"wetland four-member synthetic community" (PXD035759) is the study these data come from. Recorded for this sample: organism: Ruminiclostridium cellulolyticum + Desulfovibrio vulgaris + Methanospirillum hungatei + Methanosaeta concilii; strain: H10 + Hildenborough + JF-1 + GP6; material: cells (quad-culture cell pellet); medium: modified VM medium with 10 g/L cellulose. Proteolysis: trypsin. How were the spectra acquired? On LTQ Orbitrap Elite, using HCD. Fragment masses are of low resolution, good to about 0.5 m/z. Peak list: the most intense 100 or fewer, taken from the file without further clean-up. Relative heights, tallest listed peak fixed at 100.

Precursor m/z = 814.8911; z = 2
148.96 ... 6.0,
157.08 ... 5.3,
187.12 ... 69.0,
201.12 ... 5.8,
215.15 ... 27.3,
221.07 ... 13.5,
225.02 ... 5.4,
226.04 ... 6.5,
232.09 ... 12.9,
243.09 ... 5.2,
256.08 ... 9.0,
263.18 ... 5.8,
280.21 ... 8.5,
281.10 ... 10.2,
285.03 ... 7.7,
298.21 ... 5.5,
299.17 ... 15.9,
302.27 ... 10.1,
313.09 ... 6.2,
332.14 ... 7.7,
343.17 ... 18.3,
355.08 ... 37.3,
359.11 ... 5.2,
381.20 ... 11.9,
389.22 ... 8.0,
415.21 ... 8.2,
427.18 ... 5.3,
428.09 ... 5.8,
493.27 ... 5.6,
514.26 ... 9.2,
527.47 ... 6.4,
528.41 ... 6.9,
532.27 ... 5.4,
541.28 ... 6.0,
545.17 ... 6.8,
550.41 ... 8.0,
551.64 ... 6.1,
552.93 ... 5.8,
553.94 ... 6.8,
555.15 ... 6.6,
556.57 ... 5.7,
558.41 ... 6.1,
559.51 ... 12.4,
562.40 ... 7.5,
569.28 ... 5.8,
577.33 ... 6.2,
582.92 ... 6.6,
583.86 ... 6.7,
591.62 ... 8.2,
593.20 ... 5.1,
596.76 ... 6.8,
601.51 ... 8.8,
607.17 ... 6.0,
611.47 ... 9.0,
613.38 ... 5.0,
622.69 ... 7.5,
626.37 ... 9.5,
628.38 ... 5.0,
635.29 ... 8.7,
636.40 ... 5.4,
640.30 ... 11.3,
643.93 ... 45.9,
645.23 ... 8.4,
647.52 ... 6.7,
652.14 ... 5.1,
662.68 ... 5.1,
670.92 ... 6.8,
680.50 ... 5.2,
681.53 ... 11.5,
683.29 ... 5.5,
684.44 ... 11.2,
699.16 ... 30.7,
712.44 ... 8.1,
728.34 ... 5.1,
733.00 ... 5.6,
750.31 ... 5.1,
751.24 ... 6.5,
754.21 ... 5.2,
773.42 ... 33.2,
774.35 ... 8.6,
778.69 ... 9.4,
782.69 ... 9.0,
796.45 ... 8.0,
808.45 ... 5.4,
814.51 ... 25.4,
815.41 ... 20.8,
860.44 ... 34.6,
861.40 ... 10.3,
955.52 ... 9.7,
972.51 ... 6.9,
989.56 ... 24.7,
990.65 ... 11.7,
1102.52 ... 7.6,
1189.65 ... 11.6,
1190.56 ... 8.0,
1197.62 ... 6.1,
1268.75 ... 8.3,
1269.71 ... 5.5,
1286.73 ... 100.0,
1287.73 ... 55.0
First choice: DVQPSIESPNTENKA (99%)
Theoretical neutral mass: 1627.7689 Da | Mass error: -0.8 ppm | From protein: Transcription termination factor Rho (rho, B8I1N0) | Position in protein: 167-181 | Measured neutral mass: 1627.768 Da | Peptide ends: one end was not made by the enzyme | Order not fixed by the main ion series: D1-V2, P9-N10, T11-E12, N13-A15
Fragment ions:
m/z 187.12: a2
m/z 201.12: y2-NH3
m/z 215.15: b2
m/z 332.14: y3
m/z 343.17: b3
m/z 562.40: y5
m/z 640.30: b6
m/z 643.93: y12²⁺
m/z 773.42: y7
m/z 774.35: y7 13C
m/z 860.44: y8
m/z 861.40: y8 13C
m/z 972.51: y9-NH3
m/z 989.56: y9
m/z 990.65: y9 13C
m/z 1102.52: y10
m/z 1189.65: y11
m/z 1190.56: y11 13C
m/z 1286.73: y12
m/z 1287.73: y12 13C